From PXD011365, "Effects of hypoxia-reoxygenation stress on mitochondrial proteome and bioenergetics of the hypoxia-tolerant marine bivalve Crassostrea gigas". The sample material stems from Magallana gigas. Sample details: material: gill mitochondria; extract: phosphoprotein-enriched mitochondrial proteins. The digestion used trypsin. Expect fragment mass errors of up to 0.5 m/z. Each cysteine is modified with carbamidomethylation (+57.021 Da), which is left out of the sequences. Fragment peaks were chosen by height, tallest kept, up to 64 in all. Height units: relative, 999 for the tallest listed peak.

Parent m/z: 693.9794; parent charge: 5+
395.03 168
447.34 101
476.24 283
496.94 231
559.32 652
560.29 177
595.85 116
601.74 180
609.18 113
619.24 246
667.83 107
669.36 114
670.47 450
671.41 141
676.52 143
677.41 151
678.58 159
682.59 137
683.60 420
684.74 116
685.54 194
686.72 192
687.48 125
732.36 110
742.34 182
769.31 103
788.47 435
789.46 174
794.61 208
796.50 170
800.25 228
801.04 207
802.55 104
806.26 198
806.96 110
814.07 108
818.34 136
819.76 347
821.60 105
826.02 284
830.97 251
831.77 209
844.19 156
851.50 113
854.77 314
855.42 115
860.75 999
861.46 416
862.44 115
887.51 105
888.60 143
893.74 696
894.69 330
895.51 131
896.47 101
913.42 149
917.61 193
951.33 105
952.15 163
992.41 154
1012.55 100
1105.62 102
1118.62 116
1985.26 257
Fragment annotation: y7(2+) at 395.03, b9(2+) at 447.34, b10(2+) at 496.94, y5 at 559.32, y5+i at 560.29, b12(2+) at 595.85, y16(3+) at 609.18, y6-H2O at 669.36, y12(2+) or y6-NH3 at 670.47, y7 at 788.47, y7+i at 789.46, b23(3+) at 806.26, y22-H2O(3+) at 819.76, b16(2+) at 821.60, b24(3+) at 860.75, y8 at 887.51, b25(3+) at 893.74, y16(2+) at 913.42, b10 at 992.41, b21-H2O(2+) at 1105.62
Suggested sequence: EHAAELGNAVPTKPILFLKPTTSYVTQGQNIK
Confidence: 0.90
Monoisotopic mass: 3464.8668 Da
Mass error: -1.8 ppm
Share of listed intensity explained: 41%
Bond coverage: 8 of 31
Observed mass: 3464.861 Da
Order taken from the database: E1-A9, P11-T12, K13-L16, F17-S23, T26-Q27, G28-K32